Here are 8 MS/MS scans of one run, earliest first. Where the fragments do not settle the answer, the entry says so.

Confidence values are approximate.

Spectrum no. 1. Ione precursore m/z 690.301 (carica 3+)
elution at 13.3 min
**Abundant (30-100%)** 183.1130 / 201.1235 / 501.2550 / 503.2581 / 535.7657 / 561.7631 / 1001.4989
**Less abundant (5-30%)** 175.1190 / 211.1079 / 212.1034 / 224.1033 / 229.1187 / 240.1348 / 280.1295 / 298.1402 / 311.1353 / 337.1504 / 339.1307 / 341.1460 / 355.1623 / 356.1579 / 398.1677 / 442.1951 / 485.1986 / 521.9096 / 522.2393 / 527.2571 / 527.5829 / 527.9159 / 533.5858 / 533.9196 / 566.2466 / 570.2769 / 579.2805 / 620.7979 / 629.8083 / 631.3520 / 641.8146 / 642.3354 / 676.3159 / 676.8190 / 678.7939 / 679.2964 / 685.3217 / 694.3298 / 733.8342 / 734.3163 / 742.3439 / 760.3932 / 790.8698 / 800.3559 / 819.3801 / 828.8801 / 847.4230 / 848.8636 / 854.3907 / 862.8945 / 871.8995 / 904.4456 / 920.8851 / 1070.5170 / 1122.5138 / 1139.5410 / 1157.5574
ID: EVSGPNETSS[Phospho]PGSEKPSGSR (confidence 98%)
Formula: C79H130N25O38P; Backbone bonds with an ion: 10 of 19; From protein: SRC kinase signaling inhibitor 1 (Srcin1, Q9QWI6)
Marked peaks:
175.1190 y1
201.1235 a2
211.1079 b2-H2O
212.1034 PN internal
229.1187 b2
298.1402 b3-H2O
341.1460 PNE internal
355.1623 b4-H2O
356.1579 SGPN internal
398.1677 GPNE internal
442.1951 PNET internal
501.2550 y10²⁺
503.2581 y5
535.7657 y11-H3PO4²⁺
579.2805 y12-H3PO4²⁺
629.8083 y13-H3PO4²⁺
631.3520 y6
678.7939 y13²⁺
679.2964 y13²⁺ M+1
694.3298 y14-H3PO4²⁺
734.3163 y14-H2O²⁺
760.3932 y7
847.4230 y8
848.8636 y16²⁺
871.8995 y18-H3PO4²⁺
904.4456 y9
920.8851 y18²⁺
1001.4989 y10
1070.5170 y11-H3PO4
1157.5574 y12-H3PO4

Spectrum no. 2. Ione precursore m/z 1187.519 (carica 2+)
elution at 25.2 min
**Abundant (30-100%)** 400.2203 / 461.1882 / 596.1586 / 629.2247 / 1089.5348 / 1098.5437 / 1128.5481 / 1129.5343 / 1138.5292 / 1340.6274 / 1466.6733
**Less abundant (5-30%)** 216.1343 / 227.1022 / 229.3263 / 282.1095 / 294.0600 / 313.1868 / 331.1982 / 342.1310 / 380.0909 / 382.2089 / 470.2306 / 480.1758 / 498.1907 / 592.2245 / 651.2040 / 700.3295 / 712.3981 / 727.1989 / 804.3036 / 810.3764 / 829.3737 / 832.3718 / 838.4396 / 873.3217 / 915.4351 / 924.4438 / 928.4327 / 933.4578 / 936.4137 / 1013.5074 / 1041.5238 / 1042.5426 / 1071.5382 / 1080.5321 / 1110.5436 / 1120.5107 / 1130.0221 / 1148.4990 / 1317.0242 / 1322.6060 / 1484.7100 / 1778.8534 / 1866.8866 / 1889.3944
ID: SPERTEEVLSPDGS[Phospho]PSKS[Phospho]PSK (confidence 70%); or SPERTEEVLSPDGS[Phospho]PSKSPS[Phospho]K (confidence 30%)
These differ only in where the modification sits.
From protein: Gamma-adducin (Add3, Q9QYB5)
Marked peaks under the best match:
216.1343 y2-H2O
227.1022 PE internal
313.1868 y3-H2O
331.1982 y3
400.2203 y4-H3PO4
470.2306 b4
480.1758 y4-H2O
498.1907 y4
700.3295 b6
712.3981 y7-H3PO4
810.3764 y7
829.3737 b7
928.4327 b8
936.4137 y9-H3PO4
1041.5238 b9
1110.5436 b10-H2O
1128.5481 b10
1138.5292 p-H3PO4²⁺
1148.4990 y11-H3PO4
1322.6060 b12-H2O
1340.6274 b12
1466.6733 b14-H3PO4
1778.8534 b17-H3PO4

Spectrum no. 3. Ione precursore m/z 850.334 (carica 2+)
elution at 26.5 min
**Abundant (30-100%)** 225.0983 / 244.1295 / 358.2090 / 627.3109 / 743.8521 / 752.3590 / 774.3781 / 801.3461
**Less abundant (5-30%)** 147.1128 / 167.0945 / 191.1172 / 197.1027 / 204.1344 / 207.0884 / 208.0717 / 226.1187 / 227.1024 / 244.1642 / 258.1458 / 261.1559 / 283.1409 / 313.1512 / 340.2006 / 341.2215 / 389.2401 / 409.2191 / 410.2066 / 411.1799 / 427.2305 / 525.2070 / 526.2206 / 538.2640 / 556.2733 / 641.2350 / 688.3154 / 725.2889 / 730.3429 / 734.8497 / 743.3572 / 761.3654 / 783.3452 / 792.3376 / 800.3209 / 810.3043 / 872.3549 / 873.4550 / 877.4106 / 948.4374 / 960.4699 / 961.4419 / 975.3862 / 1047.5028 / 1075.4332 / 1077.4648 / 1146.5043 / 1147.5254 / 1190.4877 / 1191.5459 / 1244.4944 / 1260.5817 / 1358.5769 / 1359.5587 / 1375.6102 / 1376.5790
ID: KDS[Phospho]GSSSVFAES[Phospho]PGGK (confidence 65%); or KDSGS[Phospho]SSVFAES[Phospho]PGGK (confidence 25%); or KDSGSS[Phospho]SVFAES[Phospho]PGGK (confidence 5%)
These differ only in where the modification sits.
From protein: SRC kinase signaling inhibitor 1 (Srcin1, Q9QWI6)
Marked peaks under the best match:
147.1128 y1
204.1344 y2
226.1187 b2-H2O
227.1024 b2-NH3
244.1295 b2
261.1559 y3
313.1512 b3-H3PO4
340.2006 y4-H2O
358.2090 y4
427.2305 y5-H3PO4
525.2070 y5
556.2733 y6-H3PO4
627.3109 y7-H3PO4
725.2889 y7
730.3429 b8-H3PO4
774.3781 y8-H3PO4
801.3461 p-H3PO4²⁺
810.3043 b8-H2O
872.3549 y8
873.4550 y9-H3PO4
877.4106 b9-H3PO4
948.4374 b10-H3PO4
975.3862 b9
1047.5028 y11-H3PO4
1244.4944 b12-H3PO4

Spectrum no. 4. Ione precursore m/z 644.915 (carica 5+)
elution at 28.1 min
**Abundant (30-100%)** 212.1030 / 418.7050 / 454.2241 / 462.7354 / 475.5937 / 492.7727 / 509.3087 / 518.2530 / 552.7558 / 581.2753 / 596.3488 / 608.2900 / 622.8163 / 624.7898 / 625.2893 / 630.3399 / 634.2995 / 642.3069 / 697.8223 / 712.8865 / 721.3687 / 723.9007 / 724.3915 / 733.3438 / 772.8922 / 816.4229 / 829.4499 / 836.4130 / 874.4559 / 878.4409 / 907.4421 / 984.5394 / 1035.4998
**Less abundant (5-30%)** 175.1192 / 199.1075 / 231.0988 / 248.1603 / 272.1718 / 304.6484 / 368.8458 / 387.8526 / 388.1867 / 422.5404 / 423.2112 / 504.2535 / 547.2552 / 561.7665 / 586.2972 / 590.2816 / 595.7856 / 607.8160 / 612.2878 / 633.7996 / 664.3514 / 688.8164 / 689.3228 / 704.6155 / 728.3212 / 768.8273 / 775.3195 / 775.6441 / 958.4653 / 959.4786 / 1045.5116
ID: REHANIDAQSGSQAPNPSTTIS[Phospho]PGKSPPPAK (confidence 65%); or REHANIDAQSGSQAPNPSTTISPGKS[Phospho]PPPAK (confidence 30%)
These differ only in where the modification sits.
From protein: NAD-dependent protein deacetylase sirtuin-2 (Sirt2, Q8VDQ8)
Marked peaks under the best match:
212.1030 PN internal
304.6484 b5²⁺
418.7050 b7²⁺
423.2112 b3
454.2241 b8²⁺
509.3087 y5
518.2530 b9²⁺
561.7665 b10²⁺
581.2753 b11-H2O²⁺
590.2816 b11²⁺
596.3488 y6
608.2900 b5
624.7898 b12-H2O²⁺
625.2893 b12-NH3²⁺
633.7996 b12²⁺
634.2995 b12²⁺ M+1
688.8164 b13-H2O²⁺
689.3228 b13-H2O²⁺ M+1
697.8223 b13²⁺
721.3687 b6
723.9007 y15-H3PO4²⁺
733.3438 b14²⁺
772.8922 y15²⁺
829.4499 y17-H3PO4²⁺
836.4130 b7
878.4409 y17²⁺
907.4421 b8
1035.4998 b9
1045.5116 y10

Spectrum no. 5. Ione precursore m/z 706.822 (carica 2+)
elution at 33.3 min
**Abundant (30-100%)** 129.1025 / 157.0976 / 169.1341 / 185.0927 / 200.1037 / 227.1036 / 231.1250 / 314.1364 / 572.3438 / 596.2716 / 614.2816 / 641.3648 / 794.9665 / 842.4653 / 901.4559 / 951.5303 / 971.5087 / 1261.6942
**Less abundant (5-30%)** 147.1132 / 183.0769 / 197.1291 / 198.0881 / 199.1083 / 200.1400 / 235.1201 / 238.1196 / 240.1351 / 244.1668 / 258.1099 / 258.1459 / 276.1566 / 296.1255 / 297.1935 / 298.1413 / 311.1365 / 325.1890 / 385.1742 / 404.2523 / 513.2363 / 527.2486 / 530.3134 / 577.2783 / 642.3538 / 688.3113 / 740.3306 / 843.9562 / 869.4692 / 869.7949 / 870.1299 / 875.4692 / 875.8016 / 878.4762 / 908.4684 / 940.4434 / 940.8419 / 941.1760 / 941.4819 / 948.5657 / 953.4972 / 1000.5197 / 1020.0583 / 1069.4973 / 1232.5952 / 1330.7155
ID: GSAQESLDTIS[Phospho]PK (confidence 85%); or GSAQESLDT[Phospho]ISPK (confidence 5%)
These differ only in where the modification sits.
Formula: C55H94N15O26P; Backbone bonds with an ion: 5 of 12; From protein: Microtubule-associated protein 2 (Map2, P20357)
Marked peaks under the best match:
129.1025 y1-H2O
147.1132 y1
198.0881 b3-H2O
244.1668 y2
642.3538 y6-H3PO4
740.3306 y6
842.4653 y8-H3PO4
940.4434 y8
971.5087 y9-H3PO4
1069.4973 y9

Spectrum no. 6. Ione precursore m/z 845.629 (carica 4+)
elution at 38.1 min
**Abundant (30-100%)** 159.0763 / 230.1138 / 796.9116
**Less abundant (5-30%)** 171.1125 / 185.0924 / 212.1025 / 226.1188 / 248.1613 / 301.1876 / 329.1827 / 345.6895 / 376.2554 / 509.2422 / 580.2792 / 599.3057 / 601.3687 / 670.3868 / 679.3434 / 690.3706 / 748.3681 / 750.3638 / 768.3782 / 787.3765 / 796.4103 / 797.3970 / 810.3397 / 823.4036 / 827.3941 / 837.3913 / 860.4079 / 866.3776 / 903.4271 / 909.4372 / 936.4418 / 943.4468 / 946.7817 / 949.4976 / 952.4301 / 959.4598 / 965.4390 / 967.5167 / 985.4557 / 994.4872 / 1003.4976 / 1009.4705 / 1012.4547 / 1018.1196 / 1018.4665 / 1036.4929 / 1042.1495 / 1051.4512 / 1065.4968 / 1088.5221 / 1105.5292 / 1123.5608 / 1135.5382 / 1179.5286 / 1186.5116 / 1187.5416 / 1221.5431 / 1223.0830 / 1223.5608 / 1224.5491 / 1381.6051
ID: SAAVLEEHAQEDTAQETHLSS[Phospho]PAES[Phospho]PQKTK (confidence 65%); or SAAVLEEHAQEDTAQETHLS[Phospho]SPAES[Phospho]PQKTK (confidence 10%); or SAAVLEEHAQEDT[Phospho]AQETHLSSPAES[Phospho]PQKTK (confidence 10%); or SAAVLEEHAQEDTAQET[Phospho]HLSSPAES[Phospho]PQKTK (confidence 5%)
These differ only in where the modification sits.
From protein: Ankyrin repeat and sterile alpha motif domain-containing protein 1B (Anks1b, Q8BIZ1)
Marked peaks under the best match:
159.0763 b2
171.1125 AV internal
212.1025 b3-H2O
226.1188 PQ internal
230.1138 b3
248.1613 y2
301.1876 y5²⁺
329.1827 b4
376.2554 y3
601.3687 y5
670.3868 y6-H3PO4
750.3638 y6-H2O
965.4390 b18-H2O²⁺
967.5167 y9-H3PO4
1065.4968 y9
1187.5416 y21-H3PO4²⁺
1221.5431 y11-H3PO4

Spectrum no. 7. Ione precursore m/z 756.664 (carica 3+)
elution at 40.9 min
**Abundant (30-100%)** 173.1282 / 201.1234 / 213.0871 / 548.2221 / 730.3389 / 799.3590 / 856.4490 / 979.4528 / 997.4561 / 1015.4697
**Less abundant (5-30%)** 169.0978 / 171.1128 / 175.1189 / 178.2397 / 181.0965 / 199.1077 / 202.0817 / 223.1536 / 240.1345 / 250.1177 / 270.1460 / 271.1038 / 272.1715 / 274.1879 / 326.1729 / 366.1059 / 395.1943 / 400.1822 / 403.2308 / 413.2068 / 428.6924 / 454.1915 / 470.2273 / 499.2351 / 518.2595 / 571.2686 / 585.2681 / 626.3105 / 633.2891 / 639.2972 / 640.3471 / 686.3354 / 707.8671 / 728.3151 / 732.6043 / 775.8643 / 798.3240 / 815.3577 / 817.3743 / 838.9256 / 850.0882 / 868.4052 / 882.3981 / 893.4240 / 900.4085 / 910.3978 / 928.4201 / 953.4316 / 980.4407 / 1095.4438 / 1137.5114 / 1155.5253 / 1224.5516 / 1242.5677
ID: SLSNSNPDISGTPTS[Phospho]PDDEVR (confidence 95%); or SLSNSNPDISGTPT[Phospho]SPDDEVR (confidence 5%)
These differ only in where the modification sits.
Formula: C88H143N26O42P; Backbone bonds with an ion: 10 of 20; From protein: Dedicator of cytokinesis protein 7 (Dock7, Q8R1A4)
Marked peaks under the best match:
171.1128 TP-CO internal
173.1282 a2
175.1189 y1
181.0965 TP-H2O internal
199.1077 TP internal
201.1234 b2
202.0817 SN internal
213.0871 PD internal
270.1460 b3-H2O
274.1879 y2
326.1729 PDI internal
366.1059 PTS[Phospho] internal
400.1822 y7-H3PO4²⁺
403.2308 y3
413.2068 PDIS internal
470.2273 PDISG internal
499.2351 y9-H3PO4²⁺
518.2595 y4
548.2221 y9²⁺
585.2681 b6-H2O
633.2891 y5
730.3389 y6
798.3240 b8-NH3
799.3590 y7-H3PO4
815.3577 b8
900.4085 y8-H3PO4
997.4561 b10-H2O
1015.4697 b10
1095.4438 y9
1155.5253 b12-H2O
1242.5677 y12-H3PO4

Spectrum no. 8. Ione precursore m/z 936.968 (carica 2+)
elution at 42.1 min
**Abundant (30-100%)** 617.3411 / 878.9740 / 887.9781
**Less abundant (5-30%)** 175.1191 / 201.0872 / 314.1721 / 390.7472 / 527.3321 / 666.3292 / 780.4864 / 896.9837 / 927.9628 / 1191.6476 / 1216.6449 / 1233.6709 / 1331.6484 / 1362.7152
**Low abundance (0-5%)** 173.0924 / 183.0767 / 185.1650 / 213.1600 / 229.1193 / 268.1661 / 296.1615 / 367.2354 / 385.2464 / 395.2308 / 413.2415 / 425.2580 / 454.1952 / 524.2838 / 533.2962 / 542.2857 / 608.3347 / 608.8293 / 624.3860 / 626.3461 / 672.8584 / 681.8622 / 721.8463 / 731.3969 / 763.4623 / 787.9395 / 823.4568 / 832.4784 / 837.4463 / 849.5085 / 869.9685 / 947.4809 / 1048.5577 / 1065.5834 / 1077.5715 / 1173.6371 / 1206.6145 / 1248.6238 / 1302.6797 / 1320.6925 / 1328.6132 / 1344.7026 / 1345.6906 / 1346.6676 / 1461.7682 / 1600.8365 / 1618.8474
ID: EALVEPASES[Phospho]PRPALAR (confidence 99%)
Formula: C77H130N23O29P; Backbone bonds with an ion: 8 of 16; From protein: Na(+)/H(+) exchange regulatory cofactor NHE-RF1 (Nherf1, P70441)
Marked peaks:
173.0924 a2
175.1191 y1
183.0767 b2-H2O
185.1650 LV-CO internal
201.0872 b2
213.1600 LV internal
229.1193 VE internal
296.1615 b3-H2O
314.1721 b3
385.2464 a4
395.2308 b4-H2O
413.2415 b4
425.2580 y8-H3PO4²⁺
527.3321 y5
533.2962 y10-H3PO4²⁺
542.2857 b5
617.3411 y12-H3PO4²⁺
666.3292 y12²⁺
681.8622 y13-H3PO4²⁺
721.8463 y13-H2O²⁺
731.3969 y14-H3PO4²⁺
763.4623 y7-NH3
780.4864 y7
787.9395 y15-H3PO4²⁺
823.4568 y16-H3PO4²⁺
849.5085 y8-H3PO4
887.9781 p-H3PO4²⁺
927.9628 p-H2O²⁺
947.4809 y8
1065.5834 y10-H3PO4
1233.6709 y12-H3PO4
1248.6238 b12-H3PO4
1331.6484 y12
1345.6906 b13-H3PO4
1362.7152 y13-H3PO4
1600.8365 b16-H3PO4

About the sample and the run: The material is from Mus musculus. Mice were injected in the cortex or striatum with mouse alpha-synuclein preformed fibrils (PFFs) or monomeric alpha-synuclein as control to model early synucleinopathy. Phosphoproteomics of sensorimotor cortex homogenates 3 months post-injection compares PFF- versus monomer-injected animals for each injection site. Sample details: strain: C57; material: sensorimotor cortex homogenate; treatment: monomeric alpha-synuclein (control); time: 3 months post-injection; extract: phosphopeptide enrichment (PolyMAC). Proteolysis: trypsin. Note that the data were acquired on Orbitrap Fusion Lumos with HCD fragmentation.